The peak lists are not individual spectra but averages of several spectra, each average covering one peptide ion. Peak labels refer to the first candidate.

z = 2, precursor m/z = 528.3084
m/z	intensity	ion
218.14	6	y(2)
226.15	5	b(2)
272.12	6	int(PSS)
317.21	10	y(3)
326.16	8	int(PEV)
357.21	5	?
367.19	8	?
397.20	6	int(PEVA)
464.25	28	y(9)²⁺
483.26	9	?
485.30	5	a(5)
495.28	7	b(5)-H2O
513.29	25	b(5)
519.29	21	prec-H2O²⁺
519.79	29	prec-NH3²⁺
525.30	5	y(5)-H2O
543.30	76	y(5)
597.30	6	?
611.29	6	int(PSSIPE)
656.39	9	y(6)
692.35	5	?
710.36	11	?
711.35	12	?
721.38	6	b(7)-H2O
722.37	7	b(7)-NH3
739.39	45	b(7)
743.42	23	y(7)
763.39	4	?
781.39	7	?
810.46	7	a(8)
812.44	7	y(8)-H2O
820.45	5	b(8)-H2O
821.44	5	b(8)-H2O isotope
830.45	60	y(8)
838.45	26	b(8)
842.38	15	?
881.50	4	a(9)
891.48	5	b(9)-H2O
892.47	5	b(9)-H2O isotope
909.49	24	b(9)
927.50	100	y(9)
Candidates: {"KPSSIPEVAK": "99%"}
Modified residues: none | Matched intensity: 88%

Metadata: Organism: Zea mays. Acquired with CID fragmentation.